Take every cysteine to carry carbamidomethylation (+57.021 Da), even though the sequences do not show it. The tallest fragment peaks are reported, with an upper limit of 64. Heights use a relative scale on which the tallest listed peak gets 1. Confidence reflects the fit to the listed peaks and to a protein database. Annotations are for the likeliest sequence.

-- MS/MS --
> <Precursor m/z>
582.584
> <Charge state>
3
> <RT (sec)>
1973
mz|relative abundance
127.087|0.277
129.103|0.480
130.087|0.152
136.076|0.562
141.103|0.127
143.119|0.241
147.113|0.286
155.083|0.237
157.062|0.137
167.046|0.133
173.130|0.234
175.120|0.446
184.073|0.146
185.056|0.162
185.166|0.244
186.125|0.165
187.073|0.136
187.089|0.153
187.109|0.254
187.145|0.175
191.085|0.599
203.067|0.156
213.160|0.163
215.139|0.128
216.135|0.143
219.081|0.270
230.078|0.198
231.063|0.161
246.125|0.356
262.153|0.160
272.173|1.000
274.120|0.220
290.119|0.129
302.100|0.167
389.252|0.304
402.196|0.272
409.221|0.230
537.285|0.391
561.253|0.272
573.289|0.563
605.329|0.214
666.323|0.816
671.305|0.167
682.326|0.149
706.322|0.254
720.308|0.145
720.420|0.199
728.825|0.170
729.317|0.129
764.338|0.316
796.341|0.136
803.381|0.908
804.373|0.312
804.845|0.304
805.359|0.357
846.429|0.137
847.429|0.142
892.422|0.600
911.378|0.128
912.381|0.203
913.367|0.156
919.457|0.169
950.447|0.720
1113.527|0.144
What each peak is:
803.381  y6
666.323  y5
950.447  y7
191.085  a2
136.076  imm Y
175.120  y1
537.285  y4
764.338  y12^2
402.196  y6^2
561.253  prec-CH4SO^3
219.081  b2
155.083  b2-CH4SO
409.221  y3
728.825  y11^2
671.305  y10^2
262.153  y2
720.308  y11-NH3^2
1113.527  y8
290.119  b3
Likeliest peptide: M[Oxidation]AADNNYFHEQFSR - 0.99
Share of listed intensity explained: 40% | Bond coverage: 11 of 13

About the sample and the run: Sample conditions: organism: Arabidopsis thaliana; strain: Columbia; material: submerged culture medium; genotype: wild type; medium: B5 liquid medium with 1% sucrose; extract: Lys-C/trypsin digest. Proteins were proteolysed with trypsin. Mass spectrometer Q Exactive, fragmentation HCD.